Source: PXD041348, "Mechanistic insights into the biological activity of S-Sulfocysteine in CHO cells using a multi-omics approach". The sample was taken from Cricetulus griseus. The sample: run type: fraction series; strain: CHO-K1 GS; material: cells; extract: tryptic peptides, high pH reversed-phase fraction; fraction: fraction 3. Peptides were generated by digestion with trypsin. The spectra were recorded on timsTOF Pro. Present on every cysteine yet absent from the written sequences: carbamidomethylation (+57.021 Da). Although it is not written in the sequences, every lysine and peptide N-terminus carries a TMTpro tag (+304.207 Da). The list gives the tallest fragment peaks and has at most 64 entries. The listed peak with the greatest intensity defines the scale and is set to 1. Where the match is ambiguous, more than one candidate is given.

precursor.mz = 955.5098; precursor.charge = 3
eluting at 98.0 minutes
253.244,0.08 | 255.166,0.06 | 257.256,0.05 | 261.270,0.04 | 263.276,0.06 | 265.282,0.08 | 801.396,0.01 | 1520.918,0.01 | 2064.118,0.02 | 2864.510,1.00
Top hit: DKVVSVGGGIGDGGQEPATGNWR, probability 0.60 or something else, probability 0.40
Observed mass: 2863.508 Da
Annotated peaks: 801.396: y7 | 1520.918: b10 | 2064.118: b16 | 2864.510: precursor